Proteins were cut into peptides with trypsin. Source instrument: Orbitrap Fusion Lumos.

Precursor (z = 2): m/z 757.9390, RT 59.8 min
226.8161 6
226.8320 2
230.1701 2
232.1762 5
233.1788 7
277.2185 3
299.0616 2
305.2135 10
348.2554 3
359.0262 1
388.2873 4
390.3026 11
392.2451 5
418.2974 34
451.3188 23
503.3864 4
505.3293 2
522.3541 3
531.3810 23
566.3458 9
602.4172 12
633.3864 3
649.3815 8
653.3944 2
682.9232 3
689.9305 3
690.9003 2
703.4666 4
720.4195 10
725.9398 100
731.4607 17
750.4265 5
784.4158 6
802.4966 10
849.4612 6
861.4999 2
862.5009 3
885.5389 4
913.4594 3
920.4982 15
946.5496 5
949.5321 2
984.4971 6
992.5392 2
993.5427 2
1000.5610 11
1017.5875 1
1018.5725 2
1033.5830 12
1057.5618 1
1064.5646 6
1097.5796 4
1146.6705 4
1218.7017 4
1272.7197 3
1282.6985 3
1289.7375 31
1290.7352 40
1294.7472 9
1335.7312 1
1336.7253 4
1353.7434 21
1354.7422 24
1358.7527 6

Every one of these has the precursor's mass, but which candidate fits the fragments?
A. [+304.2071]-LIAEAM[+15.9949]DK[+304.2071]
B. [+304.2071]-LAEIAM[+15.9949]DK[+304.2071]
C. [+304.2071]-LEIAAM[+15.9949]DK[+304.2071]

[+304.2071]-LIAEAM[+15.9949]DK[+304.2071], option A. Looking at matched b and y ions, we get 13 for A, 9 for B and 9 for C.

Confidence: 0.99
Marked peaks:
451.32  y1
566.35  y2
784.42  y4
913.46  y5
984.50  y6
1097.58  y7
418.30  b1
531.38  b2
602.42  b3
731.46  b4
802.50  b5
949.53  b6
1064.56  b7
649.38  y3-CH4SO
720.42  y4-CH4SO
849.46  y5-CH4SO
920.50  y6-CH4SO
1033.58  y7-CH4SO
885.54  b6-CH4SO
1000.56  b7-CH4SO
390.30  a1
503.39  a2
703.47  a4
725.94  p-CH4SO++
305.21  intact tag